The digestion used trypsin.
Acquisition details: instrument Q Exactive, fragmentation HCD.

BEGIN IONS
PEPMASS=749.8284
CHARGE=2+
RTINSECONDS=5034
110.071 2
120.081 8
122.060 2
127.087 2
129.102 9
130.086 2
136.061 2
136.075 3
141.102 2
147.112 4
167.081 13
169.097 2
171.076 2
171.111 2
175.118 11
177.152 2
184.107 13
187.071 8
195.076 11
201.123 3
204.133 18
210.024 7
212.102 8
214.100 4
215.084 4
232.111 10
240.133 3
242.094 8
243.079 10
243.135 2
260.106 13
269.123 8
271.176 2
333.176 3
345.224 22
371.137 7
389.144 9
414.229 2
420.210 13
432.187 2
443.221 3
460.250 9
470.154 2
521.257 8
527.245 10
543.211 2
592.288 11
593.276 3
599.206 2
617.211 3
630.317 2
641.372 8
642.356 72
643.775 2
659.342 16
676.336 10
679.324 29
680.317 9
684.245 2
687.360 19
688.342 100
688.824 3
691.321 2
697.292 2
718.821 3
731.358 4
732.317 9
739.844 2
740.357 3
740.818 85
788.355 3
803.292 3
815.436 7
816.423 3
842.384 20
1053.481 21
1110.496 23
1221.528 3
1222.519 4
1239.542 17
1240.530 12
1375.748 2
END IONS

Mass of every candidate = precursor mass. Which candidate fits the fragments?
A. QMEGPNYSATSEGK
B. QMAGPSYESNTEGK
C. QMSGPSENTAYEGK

QMEGPNYSATSEGK, option A.

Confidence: confident, 99%
Interpreted peaks: y1-H2O at 129.102; y1-NH3 at 130.086; Y immonium at 136.075; y1 at 147.112; int. PN-CO at 184.107; int. EG at 187.071; y2 at 204.133; int. PN at 212.102; a2 at 232.111; b2-H2O at 242.094; b2-NH3 at 243.079; b2 at 260.106; int. GPN at 269.123; y3 at 333.176; b3-H2O at 371.137; b3 at 389.144; y4 at 420.210; int. GPNY at 432.187; y5 at 521.257; y10^2 at 527.245; y6 at 592.288; y7 at 679.324; p-H2O^2 at 740.818; b7-NH3 at 803.292; y8 at 842.384; y10 at 1053.481; y11 at 1110.496; y12-H2O at 1221.528; y12-NH3 at 1222.519; y12 at 1239.542